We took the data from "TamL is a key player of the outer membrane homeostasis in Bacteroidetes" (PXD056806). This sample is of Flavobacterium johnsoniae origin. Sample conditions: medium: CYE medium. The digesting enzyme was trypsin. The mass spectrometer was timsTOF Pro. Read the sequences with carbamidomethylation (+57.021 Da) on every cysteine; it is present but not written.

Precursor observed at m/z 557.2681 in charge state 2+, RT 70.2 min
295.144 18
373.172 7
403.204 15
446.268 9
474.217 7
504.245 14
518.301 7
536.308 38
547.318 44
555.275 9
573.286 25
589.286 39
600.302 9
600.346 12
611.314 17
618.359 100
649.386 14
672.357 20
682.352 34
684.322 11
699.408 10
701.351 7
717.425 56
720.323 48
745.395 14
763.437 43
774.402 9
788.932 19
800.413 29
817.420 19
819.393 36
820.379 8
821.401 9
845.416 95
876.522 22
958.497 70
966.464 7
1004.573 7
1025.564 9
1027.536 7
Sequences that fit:
#1 FFVMWGGNR (prob. 99%)
Formula: C53H72N14O11S | Precursor mass error: -0.8 ppm | Matched intensity: 17% | Cleavages seen: 5 of 8 | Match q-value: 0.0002
Explained peaks: 295.144 b2, 403.204 y4, 589.286 y5, 720.323 y6, 819.393 y7, 966.464 y8